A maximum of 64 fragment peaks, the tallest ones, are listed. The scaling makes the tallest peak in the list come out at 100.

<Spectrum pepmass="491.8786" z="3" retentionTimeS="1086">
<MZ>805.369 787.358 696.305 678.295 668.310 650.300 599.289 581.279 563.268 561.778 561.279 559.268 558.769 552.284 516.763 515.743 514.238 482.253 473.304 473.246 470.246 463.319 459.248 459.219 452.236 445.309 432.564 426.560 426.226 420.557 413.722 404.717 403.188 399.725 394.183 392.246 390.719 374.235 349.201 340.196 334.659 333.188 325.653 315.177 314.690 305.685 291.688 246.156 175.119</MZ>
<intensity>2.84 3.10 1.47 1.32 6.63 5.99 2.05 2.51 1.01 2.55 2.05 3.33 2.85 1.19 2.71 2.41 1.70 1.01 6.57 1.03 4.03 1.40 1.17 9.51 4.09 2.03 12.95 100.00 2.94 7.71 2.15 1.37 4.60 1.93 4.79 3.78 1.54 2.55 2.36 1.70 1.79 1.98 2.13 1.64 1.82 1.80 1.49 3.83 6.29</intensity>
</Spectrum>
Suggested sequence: [TMTpro]-S[Phospho]VHS[Phospho]EHSAR (moderate, 75%) or [TMTpro]-S[Phospho]VHSEHS[Phospho]AR (very low, 20%)
Protein's organism: Homo sapiens | Observed mass: 1472.614 Da
Fragment matches, taking the likeliest candidate: 175.119 [y1] | 246.156 [y2] | 333.188 [y3] | 470.246 [y4] | 599.289 [y5] | 315.177 [y3-H2O] | 452.236 [y4-H2O] | 581.279 [y5-H2O] | 668.310 [y6-H3PO4] | 334.659 [y6-H3PO4^2] | 805.369 [y7-H3PO4] | 403.188 [y7-H3PO4^2] | 473.304 [b2-H3PO4] | 305.685 [b3-H3PO4^2] | 459.219 [prec-H3PO4^3]

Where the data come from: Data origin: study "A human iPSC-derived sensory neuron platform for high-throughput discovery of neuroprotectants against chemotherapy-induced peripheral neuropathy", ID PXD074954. Taxonomy: Homo sapiens. Conditions of this sample: run type: fraction series; extract: Fe-NTA phosphopeptide enrichment; fraction: 17. Cleaved with trypsin. These are HCD spectra acquired on Orbitrap Ascend.